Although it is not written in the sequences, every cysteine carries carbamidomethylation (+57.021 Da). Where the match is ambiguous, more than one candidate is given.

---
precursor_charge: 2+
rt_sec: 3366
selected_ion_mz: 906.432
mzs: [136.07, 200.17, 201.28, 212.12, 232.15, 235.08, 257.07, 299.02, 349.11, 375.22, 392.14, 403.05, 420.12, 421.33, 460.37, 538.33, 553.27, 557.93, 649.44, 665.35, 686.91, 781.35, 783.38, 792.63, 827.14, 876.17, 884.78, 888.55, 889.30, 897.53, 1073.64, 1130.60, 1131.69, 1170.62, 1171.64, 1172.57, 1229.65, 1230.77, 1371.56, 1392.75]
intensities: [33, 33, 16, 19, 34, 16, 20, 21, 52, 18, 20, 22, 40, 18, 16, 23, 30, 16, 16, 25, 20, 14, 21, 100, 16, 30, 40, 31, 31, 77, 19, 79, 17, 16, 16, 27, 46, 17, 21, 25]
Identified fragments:
232.15,y2 +GR
460.37,y4 +ID
888.55,y8
1073.64,y10 +NA
1130.60,y11 +G
1229.65,y12 +V
1392.75,y13 +Y
235.08,b2 +YA
349.11,b3 +N
420.12,b4 +A
403.05,b4-NH3
665.35,b6-NH3
392.14,a4
897.53,parent-H2O²⁺
1131.69,y11 iso1
1230.77,y12 iso1
Candidate: YANAYVGNAEVAEIDGR [very strong]
Calculated monoisotopic mass: 1810.8486 Da
Cleavages seen: 9 of 16
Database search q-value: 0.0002
Measured neutral mass: 1810.849 Da
Order not fixed by the main ion series: Y1-A2, N8-A9, E10-E13, I14-D15, G16-R17

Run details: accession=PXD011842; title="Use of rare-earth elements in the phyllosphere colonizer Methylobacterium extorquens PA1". Taxonomy: Methylorubrum extorquens PA1. Sample details: strain: PA1; material: bacterial cells; setting: in planta (Arabidopsis thaliana phyllosphere). The protein sample was treated with trypsin for digestion. Instrument and fragmentation method: Orbitrap Fusion, HCD. Expect fragment mass errors of up to 0.5 m/z.